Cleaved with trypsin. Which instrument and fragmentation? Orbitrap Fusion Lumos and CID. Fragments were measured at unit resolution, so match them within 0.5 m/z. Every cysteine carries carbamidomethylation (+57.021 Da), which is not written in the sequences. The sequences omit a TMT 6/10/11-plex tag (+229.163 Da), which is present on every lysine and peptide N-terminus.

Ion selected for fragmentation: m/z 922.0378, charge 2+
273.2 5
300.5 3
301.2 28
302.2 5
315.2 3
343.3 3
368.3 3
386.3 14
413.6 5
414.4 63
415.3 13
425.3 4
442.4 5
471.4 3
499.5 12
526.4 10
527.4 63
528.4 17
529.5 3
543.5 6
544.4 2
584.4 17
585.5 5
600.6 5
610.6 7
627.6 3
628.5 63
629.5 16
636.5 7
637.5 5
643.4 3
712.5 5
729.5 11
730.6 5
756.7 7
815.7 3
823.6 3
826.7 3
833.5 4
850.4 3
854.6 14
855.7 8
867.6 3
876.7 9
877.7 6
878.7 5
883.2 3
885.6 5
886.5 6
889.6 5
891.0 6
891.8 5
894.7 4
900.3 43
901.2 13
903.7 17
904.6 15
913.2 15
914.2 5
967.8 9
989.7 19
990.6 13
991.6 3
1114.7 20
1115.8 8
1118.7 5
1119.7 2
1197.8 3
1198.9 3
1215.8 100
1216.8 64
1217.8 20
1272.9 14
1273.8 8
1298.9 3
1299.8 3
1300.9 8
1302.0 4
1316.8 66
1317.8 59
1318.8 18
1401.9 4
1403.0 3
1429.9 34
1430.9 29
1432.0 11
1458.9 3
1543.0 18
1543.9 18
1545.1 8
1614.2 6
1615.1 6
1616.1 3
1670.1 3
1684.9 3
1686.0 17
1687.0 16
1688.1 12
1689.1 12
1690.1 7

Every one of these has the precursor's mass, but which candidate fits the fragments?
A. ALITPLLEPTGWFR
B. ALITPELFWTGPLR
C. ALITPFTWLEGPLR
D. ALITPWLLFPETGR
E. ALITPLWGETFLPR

B

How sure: very high
Fragment ions: a1 (273.2); b1 (301.2); y3-NH3 (368.3); a2 (386.3); b2 (414.4); b2 isotope (415.3); y4-NH3 (425.3); y4 (442.4); a3 (499.5); y5-NH3 (526.4); b3 (527.4); b3 isotope (528.4); y5 (543.5); y5 isotope (544.4); a4 (600.6); b4-H2O (610.6); b4 (628.5); b4 isotope (629.5); y6-NH3 (712.5); y6 (729.5); y6 isotope (730.6); a6 (826.7); b6 (854.6); b6 isotope (855.7); y7 (876.7); y7 isotope (877.7); precursor-H2O^2+ (913.2); b7 (967.8); y8 (989.7); y8 isotope (990.6); b8 (1114.7); b8 isotope (1115.8); y9 (1118.7); y9 isotope (1119.7); y10-H2O (1197.8); y10 (1215.8); y10 isotope (1216.8); a9 (1272.9); y11-H2O (1298.9); y11-NH3 (1299.8); b9 (1300.9); b9 isotope (1302.0); y11 (1316.8); y11 isotope (1317.8); b10 (1401.9); b10 isotope (1403.0); y12 (1429.9); y12 isotope (1430.9); b11 (1458.9); y13 (1543.0); y13 isotope (1543.9)